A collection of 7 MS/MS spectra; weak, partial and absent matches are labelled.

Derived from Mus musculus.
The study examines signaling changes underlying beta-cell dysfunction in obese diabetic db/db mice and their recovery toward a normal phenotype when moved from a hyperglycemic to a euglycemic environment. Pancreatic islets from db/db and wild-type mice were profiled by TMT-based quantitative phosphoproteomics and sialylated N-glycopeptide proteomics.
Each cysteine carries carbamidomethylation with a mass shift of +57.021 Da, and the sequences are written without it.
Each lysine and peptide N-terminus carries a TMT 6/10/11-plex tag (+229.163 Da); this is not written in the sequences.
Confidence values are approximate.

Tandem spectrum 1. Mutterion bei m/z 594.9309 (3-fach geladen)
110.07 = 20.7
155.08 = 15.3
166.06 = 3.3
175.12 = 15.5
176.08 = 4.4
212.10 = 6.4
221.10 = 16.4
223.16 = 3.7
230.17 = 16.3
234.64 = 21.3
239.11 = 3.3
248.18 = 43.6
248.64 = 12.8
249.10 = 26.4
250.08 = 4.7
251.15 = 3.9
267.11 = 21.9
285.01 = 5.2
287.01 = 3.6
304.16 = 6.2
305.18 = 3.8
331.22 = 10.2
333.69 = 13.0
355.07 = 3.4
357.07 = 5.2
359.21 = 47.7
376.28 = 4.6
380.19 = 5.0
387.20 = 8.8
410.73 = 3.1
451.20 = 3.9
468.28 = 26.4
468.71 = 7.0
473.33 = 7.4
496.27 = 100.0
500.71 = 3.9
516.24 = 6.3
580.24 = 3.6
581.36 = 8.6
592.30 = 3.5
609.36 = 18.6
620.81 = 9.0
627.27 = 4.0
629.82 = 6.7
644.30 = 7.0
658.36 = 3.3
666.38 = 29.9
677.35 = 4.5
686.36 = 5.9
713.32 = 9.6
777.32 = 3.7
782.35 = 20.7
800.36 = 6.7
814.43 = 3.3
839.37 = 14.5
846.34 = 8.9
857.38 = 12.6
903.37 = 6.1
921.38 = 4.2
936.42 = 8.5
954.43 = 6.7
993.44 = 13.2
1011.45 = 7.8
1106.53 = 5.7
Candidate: EHLGPGS[Phospho]SQEM[Oxidation]ER via the M+1 peak [probable]
Ion assignments: 110.07 = H immonium; 155.08 = internal GP; 175.12 = y1; 212.10 = internal GPG; 223.16 = internal HL-CO; 230.17 = tag ion; 248.64 = b2(2+); 251.15 = internal HL; 304.16 = y2; 305.18 = b3(2+); 331.22 = a1; 333.69 = b4(2+); 359.21 = b1; 387.20 = y3-CH4SO; 410.73 = b6(2+); 451.20 = y3; 468.28 = a2; 496.27 = b2; 516.24 = y4-CH4SO; 580.24 = y4; 581.36 = a3; 609.36 = b3; 644.30 = y5-CH4SO; 666.38 = b4; 777.32 = y6-H2O; 921.38 = y8-H3PO4

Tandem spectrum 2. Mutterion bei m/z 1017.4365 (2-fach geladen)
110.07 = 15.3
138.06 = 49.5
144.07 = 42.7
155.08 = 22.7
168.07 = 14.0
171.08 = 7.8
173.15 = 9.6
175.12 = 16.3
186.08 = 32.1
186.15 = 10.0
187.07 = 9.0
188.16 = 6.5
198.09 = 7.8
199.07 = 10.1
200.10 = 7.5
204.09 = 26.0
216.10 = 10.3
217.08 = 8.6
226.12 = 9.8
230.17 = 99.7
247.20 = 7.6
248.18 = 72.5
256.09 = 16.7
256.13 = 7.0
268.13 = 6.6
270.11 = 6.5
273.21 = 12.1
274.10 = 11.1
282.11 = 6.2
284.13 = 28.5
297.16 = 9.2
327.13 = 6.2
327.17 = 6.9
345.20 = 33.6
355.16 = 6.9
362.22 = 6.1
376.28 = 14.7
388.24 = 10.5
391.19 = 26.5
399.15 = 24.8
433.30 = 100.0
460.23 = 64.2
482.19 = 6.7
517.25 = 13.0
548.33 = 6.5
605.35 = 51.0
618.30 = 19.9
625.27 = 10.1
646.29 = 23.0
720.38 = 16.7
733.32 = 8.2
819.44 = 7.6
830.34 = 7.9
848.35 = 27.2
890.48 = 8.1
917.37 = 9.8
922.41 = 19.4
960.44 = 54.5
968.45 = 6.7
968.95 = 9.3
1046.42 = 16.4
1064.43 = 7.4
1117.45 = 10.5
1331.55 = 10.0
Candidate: DDGQ[Deamidated]SDS[Phospho]Q[Deamidated]AVDGDGK [secure]
Ion assignments: 230.17 = tag ion; 256.09 = internal GQ[Deamidated]S-H2O; 274.10 = internal GQ[Deamidated]S; 345.20 = b1; 376.28 = y1; 433.30 = y2; 460.23 = b2; 517.25 = b3; 548.33 = y3; 605.35 = y4; 618.30 = a4; 646.29 = b4; 720.38 = y5; 733.32 = b5; 819.44 = y6; 830.34 = b6-H2O; 848.35 = b6; 890.48 = y7; 917.37 = b7-H3PO4; 968.45 = precursor-H3PO4(2+); 968.95 = precursor-H3PO4(2+) M+1; 1046.42 = b8-H3PO4; 1117.45 = b9-H3PO4; 1331.55 = b11-H3PO4

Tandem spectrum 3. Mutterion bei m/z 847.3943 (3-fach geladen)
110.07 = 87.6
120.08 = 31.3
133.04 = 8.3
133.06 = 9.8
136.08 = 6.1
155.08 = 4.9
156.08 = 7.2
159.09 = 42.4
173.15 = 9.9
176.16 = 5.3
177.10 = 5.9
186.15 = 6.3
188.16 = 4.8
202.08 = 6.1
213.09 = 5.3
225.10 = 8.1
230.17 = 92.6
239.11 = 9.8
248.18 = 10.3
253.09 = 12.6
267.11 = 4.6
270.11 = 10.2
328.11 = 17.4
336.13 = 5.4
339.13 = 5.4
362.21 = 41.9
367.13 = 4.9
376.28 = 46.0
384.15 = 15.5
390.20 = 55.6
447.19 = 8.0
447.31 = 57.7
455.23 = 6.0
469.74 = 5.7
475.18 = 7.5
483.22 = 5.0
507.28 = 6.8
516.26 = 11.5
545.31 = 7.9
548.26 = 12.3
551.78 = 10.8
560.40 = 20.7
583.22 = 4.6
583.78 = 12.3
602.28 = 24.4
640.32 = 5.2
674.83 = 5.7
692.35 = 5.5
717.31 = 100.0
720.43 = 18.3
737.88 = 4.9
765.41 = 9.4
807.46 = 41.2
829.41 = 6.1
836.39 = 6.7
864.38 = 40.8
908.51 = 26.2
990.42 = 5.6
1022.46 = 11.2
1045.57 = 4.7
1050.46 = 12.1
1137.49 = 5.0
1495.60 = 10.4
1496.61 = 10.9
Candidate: CPDDFWSNEN[Deamidated]HTSCIAK [uncertain] / CPDDFWSN[Deamidated]ENHTSCIAK [outside chance]
The peaks do not settle the modification site.
Ion assignments under the best match: 110.07 = H immonium; 120.08 = F immonium; 133.04 = C(cam) immonium; 159.09 = W immonium; 202.08 = internal SN; 213.09 = internal PD; 225.10 = internal N[Deamidated]H-CO; 230.17 = tag ion; 239.11 = internal HT; 253.09 = internal N[Deamidated]H; 328.11 = internal PDD; 362.21 = a1; 376.28 = y1; 390.20 = b1; 447.31 = y2; 475.18 = internal PDDF; 560.40 = y3; 602.28 = b3; 717.31 = b4; 720.43 = y4; 807.46 = y5; 836.39 = a5; 864.38 = b5; 908.51 = y6; 1022.46 = a6; 1045.57 = y7; 1050.46 = b6; 1137.49 = b7; 1495.60 = b10; 1496.61 = b10 M+1

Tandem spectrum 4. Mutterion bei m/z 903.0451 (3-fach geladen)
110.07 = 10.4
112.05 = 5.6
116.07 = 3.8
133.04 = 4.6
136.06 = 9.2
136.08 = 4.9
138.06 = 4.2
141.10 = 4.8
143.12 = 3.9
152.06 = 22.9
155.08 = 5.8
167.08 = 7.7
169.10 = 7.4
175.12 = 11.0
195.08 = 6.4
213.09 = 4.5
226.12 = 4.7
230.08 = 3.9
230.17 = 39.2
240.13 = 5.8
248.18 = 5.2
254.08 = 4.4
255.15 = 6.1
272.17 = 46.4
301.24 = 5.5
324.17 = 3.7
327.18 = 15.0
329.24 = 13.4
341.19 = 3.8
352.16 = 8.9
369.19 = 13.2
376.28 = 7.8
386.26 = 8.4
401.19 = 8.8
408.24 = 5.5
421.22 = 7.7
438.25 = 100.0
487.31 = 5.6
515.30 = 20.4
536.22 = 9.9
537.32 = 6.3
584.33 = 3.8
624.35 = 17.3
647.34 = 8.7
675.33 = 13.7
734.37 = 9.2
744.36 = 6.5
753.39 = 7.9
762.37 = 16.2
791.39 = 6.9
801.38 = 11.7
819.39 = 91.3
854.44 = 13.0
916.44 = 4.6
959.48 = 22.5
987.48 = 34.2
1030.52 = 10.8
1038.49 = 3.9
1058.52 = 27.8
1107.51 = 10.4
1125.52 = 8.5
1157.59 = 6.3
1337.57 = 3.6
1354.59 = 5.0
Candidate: no confident match

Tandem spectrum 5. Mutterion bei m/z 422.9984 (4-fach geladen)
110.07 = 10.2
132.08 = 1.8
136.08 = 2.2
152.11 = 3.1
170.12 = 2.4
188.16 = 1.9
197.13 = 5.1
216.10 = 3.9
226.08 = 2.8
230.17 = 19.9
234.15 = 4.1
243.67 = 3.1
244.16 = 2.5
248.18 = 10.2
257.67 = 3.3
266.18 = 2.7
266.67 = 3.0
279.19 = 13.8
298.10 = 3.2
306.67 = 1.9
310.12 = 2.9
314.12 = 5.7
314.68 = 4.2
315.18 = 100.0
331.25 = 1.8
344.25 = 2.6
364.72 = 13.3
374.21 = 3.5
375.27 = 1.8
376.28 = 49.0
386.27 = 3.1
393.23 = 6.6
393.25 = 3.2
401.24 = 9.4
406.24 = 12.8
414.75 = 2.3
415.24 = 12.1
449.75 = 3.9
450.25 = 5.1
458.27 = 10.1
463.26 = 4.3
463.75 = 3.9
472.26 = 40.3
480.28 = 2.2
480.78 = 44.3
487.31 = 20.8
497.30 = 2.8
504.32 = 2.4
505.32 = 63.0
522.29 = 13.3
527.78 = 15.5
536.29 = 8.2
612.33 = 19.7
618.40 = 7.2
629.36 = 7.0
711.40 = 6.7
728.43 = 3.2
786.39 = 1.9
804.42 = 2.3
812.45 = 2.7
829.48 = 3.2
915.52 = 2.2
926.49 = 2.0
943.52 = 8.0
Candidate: RQN[Deamidated]VTNQLEK [probable]
Ion assignments: 216.10 = internal TN; 230.17 = tag ion; 244.16 = y2-H2O(2+); 257.67 = b2(2+); 306.67 = b3-NH3(2+); 315.18 = b3(2+); 364.72 = b4(2+); 376.28 = y1; 386.27 = b1; 406.24 = b5-H2O(2+); 415.24 = b5(2+); 463.26 = b6-H2O(2+); 463.75 = b6-NH3(2+); 472.26 = b6(2+); 487.31 = y2-H2O; 497.30 = b2-NH3; 505.32 = y2; 527.78 = b7-NH3(2+); 536.29 = b7(2+); 612.33 = b3-NH3; 618.40 = y3; 629.36 = b3; 711.40 = b4-NH3; 728.43 = b4; 812.45 = b5-NH3; 829.48 = b5; 915.52 = a6; 926.49 = b6-NH3; 943.52 = b6

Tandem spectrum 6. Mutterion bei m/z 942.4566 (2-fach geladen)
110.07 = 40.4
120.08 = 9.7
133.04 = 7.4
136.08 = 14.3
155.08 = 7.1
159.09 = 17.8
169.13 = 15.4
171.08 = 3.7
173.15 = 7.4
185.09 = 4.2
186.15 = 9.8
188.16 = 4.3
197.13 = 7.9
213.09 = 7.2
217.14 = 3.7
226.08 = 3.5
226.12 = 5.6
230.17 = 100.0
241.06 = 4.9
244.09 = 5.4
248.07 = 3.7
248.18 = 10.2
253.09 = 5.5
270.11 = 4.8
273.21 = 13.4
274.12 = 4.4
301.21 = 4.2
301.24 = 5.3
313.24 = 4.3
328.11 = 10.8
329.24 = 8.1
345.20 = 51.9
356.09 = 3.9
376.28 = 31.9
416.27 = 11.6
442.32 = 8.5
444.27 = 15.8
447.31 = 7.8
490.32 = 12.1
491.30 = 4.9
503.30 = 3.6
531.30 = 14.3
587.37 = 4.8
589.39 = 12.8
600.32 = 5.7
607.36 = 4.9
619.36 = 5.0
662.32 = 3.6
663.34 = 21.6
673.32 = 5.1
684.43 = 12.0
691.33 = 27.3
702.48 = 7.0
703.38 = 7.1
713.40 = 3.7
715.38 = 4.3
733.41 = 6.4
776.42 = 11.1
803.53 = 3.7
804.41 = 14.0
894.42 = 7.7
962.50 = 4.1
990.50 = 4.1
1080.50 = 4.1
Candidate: N[Deamidated]VSCLWCN[Deamidated]ENK [secure]
Ion assignments: 133.04 = C(cam) immonium; 159.09 = W immonium; 230.17 = tag ion; 345.20 = b1; 376.28 = y1; 416.27 = a2; 444.27 = b2; 490.32 = y2; 503.30 = a3; 531.30 = b3; 619.36 = y3; 663.34 = a4; 673.32 = b4-H2O; 691.33 = b4; 776.42 = a5; 804.41 = b5; 894.42 = y5; 962.50 = a6; 990.50 = b6; 1080.50 = y6

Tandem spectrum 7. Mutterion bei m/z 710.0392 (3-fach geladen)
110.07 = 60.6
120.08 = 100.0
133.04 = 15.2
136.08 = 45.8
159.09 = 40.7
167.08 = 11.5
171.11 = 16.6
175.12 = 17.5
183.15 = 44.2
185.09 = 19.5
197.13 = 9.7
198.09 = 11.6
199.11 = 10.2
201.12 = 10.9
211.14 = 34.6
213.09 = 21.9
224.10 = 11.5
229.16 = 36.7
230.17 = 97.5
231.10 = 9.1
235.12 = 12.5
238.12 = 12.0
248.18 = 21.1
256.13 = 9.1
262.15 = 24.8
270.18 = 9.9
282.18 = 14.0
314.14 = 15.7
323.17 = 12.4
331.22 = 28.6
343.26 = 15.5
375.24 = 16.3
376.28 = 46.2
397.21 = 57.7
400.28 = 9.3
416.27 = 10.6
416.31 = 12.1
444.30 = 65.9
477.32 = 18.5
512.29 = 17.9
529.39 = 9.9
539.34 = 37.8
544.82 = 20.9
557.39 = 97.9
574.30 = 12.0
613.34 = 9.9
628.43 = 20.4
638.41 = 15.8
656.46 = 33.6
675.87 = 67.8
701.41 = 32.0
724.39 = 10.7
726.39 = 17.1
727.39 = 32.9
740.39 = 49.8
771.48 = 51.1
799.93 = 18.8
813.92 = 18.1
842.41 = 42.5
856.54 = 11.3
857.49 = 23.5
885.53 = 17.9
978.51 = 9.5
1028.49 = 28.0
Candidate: TILVDNNTWN[Deamidated]NTHISR [probable] / TILVDNNTWNN[Deamidated]THISR [outside chance]
The peaks do not settle the modification site.
Ion assignments under the best match: 110.07 = H immonium; 159.09 = W immonium; 175.12 = y1; 230.17 = tag ion; 262.15 = y2; 331.22 = b1; 375.24 = y3; 416.31 = a2; 444.30 = b2; 512.29 = y4; 529.39 = a3; 557.39 = b3; 613.34 = y5; 656.46 = b4; 727.39 = y6; 771.48 = b5; 842.41 = y7; 885.53 = b6; 1028.49 = y8